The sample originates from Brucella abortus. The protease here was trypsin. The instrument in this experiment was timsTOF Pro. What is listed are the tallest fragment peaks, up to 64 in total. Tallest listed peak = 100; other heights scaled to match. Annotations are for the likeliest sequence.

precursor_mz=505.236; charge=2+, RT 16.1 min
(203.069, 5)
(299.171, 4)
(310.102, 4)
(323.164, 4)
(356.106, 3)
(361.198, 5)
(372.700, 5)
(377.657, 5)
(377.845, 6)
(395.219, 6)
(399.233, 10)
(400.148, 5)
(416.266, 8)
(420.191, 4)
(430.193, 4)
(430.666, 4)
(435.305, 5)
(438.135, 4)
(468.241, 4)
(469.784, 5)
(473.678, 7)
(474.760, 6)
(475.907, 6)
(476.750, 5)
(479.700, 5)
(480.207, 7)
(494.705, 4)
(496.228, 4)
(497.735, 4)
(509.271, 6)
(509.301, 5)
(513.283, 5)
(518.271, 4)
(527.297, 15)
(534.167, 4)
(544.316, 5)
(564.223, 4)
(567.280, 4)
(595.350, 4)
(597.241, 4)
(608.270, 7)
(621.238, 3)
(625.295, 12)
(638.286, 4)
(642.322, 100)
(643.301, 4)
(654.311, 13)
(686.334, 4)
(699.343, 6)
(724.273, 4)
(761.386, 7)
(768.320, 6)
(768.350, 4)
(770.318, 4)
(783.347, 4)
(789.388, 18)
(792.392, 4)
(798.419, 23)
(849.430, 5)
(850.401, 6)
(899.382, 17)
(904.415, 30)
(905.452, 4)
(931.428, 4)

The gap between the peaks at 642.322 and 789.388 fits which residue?
Measured gap 147.066 versus residue mass 147.068: a match to phenylalanine (F).

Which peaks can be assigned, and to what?
b3	399.233
b4	527.297
b5	642.322
b6	789.388
b7	904.415
y2-H2O	203.069
b5-NH3	625.295
precursor-H2O²⁺	496.228

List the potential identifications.
RIEQDFDS (0.98)

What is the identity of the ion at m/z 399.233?
The signal at m/z 399.233 is annotated b3: the first 3 residues (RIE), charge 1+.